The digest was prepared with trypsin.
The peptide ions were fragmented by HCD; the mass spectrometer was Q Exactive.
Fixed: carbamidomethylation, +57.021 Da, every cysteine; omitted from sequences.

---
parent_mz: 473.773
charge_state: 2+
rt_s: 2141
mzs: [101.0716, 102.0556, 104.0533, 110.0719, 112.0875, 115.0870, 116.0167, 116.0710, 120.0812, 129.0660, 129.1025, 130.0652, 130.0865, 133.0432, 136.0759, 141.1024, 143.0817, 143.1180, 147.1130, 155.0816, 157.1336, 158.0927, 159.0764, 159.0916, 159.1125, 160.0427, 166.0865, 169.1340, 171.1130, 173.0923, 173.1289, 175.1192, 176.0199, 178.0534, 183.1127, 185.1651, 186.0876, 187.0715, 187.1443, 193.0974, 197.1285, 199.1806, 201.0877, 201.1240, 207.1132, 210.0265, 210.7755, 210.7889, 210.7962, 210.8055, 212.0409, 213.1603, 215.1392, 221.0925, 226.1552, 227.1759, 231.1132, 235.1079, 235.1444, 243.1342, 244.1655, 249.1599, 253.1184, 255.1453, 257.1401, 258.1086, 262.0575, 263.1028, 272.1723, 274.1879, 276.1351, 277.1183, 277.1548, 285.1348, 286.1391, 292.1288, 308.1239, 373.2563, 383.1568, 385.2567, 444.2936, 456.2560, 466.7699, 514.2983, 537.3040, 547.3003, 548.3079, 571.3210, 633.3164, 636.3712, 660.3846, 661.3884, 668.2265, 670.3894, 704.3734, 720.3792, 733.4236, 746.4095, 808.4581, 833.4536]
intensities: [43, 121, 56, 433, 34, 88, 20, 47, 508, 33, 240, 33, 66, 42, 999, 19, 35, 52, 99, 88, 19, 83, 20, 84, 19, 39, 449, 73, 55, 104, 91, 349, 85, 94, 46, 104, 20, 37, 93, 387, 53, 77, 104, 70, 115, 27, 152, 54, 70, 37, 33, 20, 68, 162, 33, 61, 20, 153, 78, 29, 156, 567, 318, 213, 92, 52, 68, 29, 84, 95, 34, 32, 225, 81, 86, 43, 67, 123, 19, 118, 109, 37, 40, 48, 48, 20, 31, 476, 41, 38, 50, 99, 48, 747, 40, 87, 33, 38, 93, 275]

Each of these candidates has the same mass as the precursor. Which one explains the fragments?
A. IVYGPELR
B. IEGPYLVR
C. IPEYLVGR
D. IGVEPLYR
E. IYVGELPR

The answer is E. Matched fragment ions of the b and y series: 5 for A, 4 for B, 3 for C, 3 for D and 8 for E.

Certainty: 0.99
Annotated peaks: y1 at 175.1192, y2 at 272.1723, y3 at 385.2567, y4 at 514.2983, y5 at 571.3210, y6 at 670.3894, y7 at 833.4536, b2 at 277.1548, y1-NH3 at 158.0927, y2-NH3 at 255.1453, a2 at 249.1599, internal-VGE at 286.1391, immonium E at 102.0556, immonium R-NH3 at 112.0875, immonium Y at 136.0759